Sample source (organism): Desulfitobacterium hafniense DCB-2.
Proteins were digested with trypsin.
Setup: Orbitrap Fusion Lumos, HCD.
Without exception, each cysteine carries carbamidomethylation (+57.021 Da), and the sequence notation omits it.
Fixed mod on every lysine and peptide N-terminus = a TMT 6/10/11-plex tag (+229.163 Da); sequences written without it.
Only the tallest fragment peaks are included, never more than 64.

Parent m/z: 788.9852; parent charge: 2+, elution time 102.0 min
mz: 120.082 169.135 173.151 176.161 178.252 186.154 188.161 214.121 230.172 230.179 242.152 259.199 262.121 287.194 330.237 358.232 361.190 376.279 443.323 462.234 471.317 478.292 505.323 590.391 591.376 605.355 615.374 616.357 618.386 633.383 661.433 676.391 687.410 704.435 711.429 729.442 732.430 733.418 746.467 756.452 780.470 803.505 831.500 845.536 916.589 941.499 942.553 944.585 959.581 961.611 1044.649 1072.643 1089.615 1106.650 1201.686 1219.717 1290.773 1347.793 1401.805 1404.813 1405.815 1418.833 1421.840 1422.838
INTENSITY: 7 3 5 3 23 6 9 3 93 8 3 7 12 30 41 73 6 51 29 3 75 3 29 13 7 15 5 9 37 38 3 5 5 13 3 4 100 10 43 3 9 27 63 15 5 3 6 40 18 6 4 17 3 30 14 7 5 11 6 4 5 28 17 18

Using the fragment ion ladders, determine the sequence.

In neutral form, the 2+ precursor at m/z 788.9852 has a mass of 1575.956 Da.

From a start of water plus a proton (19.018), the y ions read from the C-terminal end:
y1 376.279: +357.261 = K(+229.16)
y2 505.323: +129.044 = E
y3 633.383: +128.060 = Q
y4 746.467: +113.084 = L/I
y5 845.536: +99.069 = V
y6 959.581: +114.045 = N
y7 1106.650: +147.069 = F
y9 1290.773: +184.123 = a gap consistent with A + L/I
What remains between the final y ion and the whole peptide (MH+)? 286.19 = G with the terminal +229.16

b-ion ladder, read starting at the N-terminus, from a single proton (1.007):
b1 287.194: +286.187 = G with the terminal +229.16
b2 358.232: +71.038 = A
b3 471.317: +113.085 = L/I
b4 618.386: +147.069 = F
b5 732.430: +114.044 = N
b6 831.500: +99.070 = V
b7 944.585: +113.085 = L/I
b8 1072.643: +128.058 = Q
b9 1201.686: +129.043 = E
From the final b ion to the whole peptide (MH+ minus water): 357.27 = K(+229.16)

The matching peptide is GAIFNVLQEK; 1575.939 Da is its calculated mass. Caveat: nothing in these steps tells L from I.

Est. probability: 99%
Annotation:
* 376.28 = y1
* 505.32 = y2
* 633.38 = y3
* 746.47 = y4
* 845.54 = y5
* 959.58 = y6
* 1106.65 = y7
* 1290.77 = y9
* 287.19 = b1
* 358.23 = b2
* 471.32 = b3
* 618.39 = b4
* 732.43 = b5
* 831.50 = b6
* 944.59 = b7
* 1072.64 = b8
* 1201.69 = b9
* 615.37 = y3-H2O
* 616.36 = y3-NH3
* 729.44 = y4-NH3
* 942.55 = y6-NH3
* 1089.62 = y7-NH3
* 259.20 = a1
* 330.24 = a2
* 443.32 = a3
* 590.39 = a4
* 704.44 = a5
* 803.51 = a6
* 916.59 = a7
* 1044.65 = a8
* 780.47 = precursor-NH3²⁺
* 214.12 = NV internal
* 242.15 = LQ internal
* 262.12 = FN internal
* 361.19 = FNV internal
* 120.08 = imm(F)
* 230.17 = whole tag